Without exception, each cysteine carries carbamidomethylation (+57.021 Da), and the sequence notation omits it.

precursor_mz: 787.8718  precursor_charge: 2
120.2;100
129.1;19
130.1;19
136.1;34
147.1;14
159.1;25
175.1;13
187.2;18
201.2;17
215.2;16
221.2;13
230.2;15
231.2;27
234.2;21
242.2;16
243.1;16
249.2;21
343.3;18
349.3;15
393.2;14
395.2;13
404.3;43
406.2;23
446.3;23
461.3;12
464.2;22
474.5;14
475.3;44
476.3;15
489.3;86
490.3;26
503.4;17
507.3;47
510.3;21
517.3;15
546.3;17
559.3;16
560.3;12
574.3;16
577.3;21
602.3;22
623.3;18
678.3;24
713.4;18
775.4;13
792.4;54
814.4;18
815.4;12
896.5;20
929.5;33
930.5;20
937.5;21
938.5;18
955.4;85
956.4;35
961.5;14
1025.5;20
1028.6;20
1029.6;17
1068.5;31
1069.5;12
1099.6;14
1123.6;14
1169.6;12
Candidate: [Gln->pyro-Glu]-QFFTLYNTLDDSK
Confidence: secure, 99%
Explained intensity: 52% | Bond coverage: 10 of 12 | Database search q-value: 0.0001 | Protein: Coiled-coil domain-containing protein 93 (A0A913Y9I0) | Residues: 527-539 | Species: Exaiptasia diaphana | Residues whose order the peaks leave open: Q1-F3
Assignments:
  147.1 y1
  234.2 y2
  349.3 y3
  464.2 y4
  577.3 y5
  678.3 y6
  792.4 y7
  955.4 y8
  1068.5 y9
  1169.6 y10
  406.2 b3
  507.3 b4
  129.1 y1-H2O
  130.1 y1-NH3
  559.3 y5-H2O
  775.4 y7-NH3
  937.5 y8-H2O
  242.2 b2-NH3
  489.3 b4-H2O
  602.3 b5-H2O
  231.2 a2
  120.2 Imm-F
  136.1 Imm-Y
  956.4 y8 isotope
  1069.5 y9 isotope

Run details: Species: Exaiptasia diaphana. Digestion was done with trypsin. For these measurements the instrument was Orbitrap Fusion Lumos and fragmentation was done by HCD. Fragment masses are of low resolution, good to about 0.5 m/z.